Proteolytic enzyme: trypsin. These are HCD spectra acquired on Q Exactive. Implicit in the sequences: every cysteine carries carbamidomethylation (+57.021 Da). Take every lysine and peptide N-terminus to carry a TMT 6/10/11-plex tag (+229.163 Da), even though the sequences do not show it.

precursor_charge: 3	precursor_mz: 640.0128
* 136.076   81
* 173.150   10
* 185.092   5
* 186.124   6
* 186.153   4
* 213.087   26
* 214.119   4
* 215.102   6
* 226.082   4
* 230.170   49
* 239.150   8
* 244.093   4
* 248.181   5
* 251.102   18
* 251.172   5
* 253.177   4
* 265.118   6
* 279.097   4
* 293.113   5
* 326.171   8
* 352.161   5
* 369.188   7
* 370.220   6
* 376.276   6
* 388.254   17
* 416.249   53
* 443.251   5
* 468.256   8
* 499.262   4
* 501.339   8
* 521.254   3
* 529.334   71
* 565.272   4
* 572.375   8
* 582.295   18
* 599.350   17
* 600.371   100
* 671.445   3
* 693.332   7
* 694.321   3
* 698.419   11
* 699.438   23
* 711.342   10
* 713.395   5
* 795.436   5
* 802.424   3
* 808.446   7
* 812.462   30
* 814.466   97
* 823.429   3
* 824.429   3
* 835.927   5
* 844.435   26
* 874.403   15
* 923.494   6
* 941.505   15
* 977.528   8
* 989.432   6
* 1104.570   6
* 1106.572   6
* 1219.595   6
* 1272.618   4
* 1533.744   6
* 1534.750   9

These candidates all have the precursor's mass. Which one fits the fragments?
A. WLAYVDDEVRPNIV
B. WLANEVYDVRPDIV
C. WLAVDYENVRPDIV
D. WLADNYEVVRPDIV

The peptide is WLAVDYENVRPDIV (C). Compare the matched b and y ions: 6 for A, 7 for B, 15 for C and 7 for D.

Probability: 99%
Assigned peaks: 443.251 = y4, 599.350 = y5, 698.419 = y6, 812.462 = y7, 941.505 = y8, 1104.570 = y9, 1219.595 = y10, 416.249 = b1, 529.334 = b2, 600.371 = b3, 699.438 = b4, 814.466 = b5, 977.528 = b6, 1106.572 = b7, 844.435 = b12^2, 795.436 = y7-NH3, 923.494 = y8-H2O, 835.927 = b12-NH3^2, 388.254 = a1, 501.339 = a2, 572.375 = a3, 671.445 = a4, 185.092 = PD-CO internal, 186.124 = NV-CO internal, 213.087 = PD internal, 214.119 = NV internal, 215.102 = VD internal, 226.082 = EN-H2O internal, 244.093 = EN internal, 251.102 = DY-CO internal, 265.118 = YE-CO internal, 279.097 = DY internal, 293.113 = YE internal, 326.171 = PDI internal, 369.188 = RPD internal, 370.220 = NVR internal, 468.256 = VRPD internal, 499.262 = ENVR internal, 136.076 = imm. Y, 230.170 = cleaved tag